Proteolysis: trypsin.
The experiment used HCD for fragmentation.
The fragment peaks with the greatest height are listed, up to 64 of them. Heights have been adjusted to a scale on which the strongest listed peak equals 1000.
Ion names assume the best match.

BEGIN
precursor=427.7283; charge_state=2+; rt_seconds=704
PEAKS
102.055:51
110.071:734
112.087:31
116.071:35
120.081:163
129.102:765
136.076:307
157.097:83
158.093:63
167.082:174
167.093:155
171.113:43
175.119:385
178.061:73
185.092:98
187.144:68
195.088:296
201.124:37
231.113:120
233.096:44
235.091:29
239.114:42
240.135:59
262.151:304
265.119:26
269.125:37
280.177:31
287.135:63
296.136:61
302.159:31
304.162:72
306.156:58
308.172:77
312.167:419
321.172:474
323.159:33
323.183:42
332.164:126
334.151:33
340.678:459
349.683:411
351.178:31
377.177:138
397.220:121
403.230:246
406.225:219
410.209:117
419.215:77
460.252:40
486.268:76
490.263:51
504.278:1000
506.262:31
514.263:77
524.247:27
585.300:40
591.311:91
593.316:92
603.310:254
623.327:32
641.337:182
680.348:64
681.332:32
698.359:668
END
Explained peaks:
| m/z | ion |
|---|---|
| 175.119 | y1 +R |
| 304.162 | y2 +E |
| 403.230 | y3 +V |
| 504.278 | y4 +T |
| 641.337 | y5 +H |
| 321.172 | y5++ |
| 698.359 | y6 +G |
| 349.683 | y6++ |
| 157.097 | b1 +(carb)-I |
| 351.178 | b3 +GH |
| 158.093 | y1-NH3 |
| 287.135 | y2-NH3 |
| 486.268 | y4-H2O |
| 623.327 | y5-H2O |
| 312.167 | y5-H2O++ |
| 681.332 | y6-NH3 |
| 129.102 | a1 |
| 323.183 | a3 |
| 419.215 | p-NH3++ |
| 167.093 | int(GH-CO) |
| 195.088 | int(GH) |
| 201.124 | int(TV) |
| 239.114 | int(HT) |
| 296.136 | int(GHT) |
| 102.055 | Imm-E |
| 110.071 | Imm-H |
| 112.087 | Imm-R-NH3 |
Proposed peptide: (carb)-IGHTVER (0.85)
Chemical formula: C35H59N13O12
Monoisotopic mass: 853.4406 Da
Precursor mass error: +1.7 ppm
Backbone bonds with an ion: 6 of 6
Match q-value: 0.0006